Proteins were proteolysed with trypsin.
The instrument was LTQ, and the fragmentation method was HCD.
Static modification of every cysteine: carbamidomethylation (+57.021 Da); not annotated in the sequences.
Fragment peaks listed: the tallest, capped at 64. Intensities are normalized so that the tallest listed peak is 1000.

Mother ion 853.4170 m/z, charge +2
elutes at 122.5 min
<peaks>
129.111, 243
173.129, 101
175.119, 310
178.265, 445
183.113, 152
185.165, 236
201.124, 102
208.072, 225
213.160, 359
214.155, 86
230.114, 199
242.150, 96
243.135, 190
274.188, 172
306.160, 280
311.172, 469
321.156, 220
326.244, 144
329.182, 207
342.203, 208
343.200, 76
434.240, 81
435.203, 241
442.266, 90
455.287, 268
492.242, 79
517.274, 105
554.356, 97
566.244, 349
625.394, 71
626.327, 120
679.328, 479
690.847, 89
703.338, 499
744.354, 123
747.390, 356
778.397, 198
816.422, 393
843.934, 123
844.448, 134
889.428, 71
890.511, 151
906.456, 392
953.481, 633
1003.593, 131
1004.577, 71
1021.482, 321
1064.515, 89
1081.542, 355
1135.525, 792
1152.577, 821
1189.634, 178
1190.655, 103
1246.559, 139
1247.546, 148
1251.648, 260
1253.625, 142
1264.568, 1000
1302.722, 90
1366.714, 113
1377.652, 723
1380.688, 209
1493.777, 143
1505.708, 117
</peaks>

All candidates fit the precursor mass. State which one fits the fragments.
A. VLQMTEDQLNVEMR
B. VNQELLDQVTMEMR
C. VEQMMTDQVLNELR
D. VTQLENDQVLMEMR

D.

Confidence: almost certain, 99%
What each peak is: 175.119 y1 | 306.160 y2 | 435.203 y3 | 566.244 y4 | 679.328 y5 | 778.397 y6 | 906.456 y7 | 1021.482 y8 | 1135.525 y9 | 1264.568 y10 | 1377.652 y11 | 1505.708 y12 | 201.124 b2 | 329.182 b3 | 442.266 b4 | 889.428 y7-17 | 1246.559 y10-18 | 1247.546 y10-17 | 744.354 y12-18^2 | 183.113 b2-18 | 311.172 b3-18 | 1253.625 b11-18 | 173.129 a2 | 214.155 internal-QL-28 | 230.114 internal-TQ | 242.150 internal-QL | 243.135 internal-LE | 343.200 internal-TQL
Probable second peptide in the scan: LVLEVAQHLGENEVR, 2+, precursor 853.47. Ions: 213.160 b2 | 274.188 y2 | 326.244 b3 | 455.287 b4 | 517.274 y4 | 554.356 b5 | 625.394 b6 | 703.338 y6 | 816.422 y7 | 890.511 b8 | 953.481 y8 | 1003.593 b9 | 1081.542 y9 | 1152.577 y10 | 1251.648 y11 | 1380.688 y12 | 1493.777 y13